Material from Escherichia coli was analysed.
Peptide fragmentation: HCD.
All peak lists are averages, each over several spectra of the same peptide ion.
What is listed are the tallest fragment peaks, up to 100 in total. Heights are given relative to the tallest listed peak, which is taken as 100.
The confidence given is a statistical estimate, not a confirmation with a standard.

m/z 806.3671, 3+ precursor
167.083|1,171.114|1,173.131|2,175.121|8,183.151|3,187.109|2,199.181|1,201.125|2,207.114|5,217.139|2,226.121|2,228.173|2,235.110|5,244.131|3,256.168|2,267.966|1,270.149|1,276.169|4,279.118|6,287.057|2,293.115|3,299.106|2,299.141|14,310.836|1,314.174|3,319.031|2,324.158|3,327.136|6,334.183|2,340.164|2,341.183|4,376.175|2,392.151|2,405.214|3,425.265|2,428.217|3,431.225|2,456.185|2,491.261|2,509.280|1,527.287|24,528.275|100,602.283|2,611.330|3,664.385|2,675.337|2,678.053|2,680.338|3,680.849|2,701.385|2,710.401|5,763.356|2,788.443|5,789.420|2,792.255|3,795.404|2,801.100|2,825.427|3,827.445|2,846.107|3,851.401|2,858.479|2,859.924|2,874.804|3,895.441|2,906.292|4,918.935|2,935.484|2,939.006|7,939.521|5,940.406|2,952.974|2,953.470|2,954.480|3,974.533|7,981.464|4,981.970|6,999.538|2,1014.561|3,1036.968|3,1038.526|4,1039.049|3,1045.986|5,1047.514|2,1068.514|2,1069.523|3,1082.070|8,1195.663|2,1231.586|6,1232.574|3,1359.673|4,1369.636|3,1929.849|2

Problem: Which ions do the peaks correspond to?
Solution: 299.141 is a2, 175.121 is y1, 1231.586 is y10, 327.136 is b2, 981.970 is y16++ isotope, 1045.986 is y17++, 710.401 is y6, 1359.673 is y11, 981.464 is y16++, 611.330 is y5, 1069.523 is y9 isotope, 825.427 is y7, 680.338 is y11++, 954.480 is y8, 1036.968 is y17-H2O++, 1232.574 is y10 isotope, 953.470 is y15++ isotope, 1068.514 is y9, 859.924 is y14++, 425.265 is y3, 795.404 is y13++, 680.849 is y11++ isotope, 851.401 is y14-NH3++, 456.185 is b3, 952.974 is y15++

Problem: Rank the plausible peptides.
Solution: YYEGWEMVKYNEDVGELHR - 0.99

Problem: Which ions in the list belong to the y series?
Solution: y1, y3, y5, y6, y7, y8, y9, y10, y11, y13, y14, y15, y16 and y17.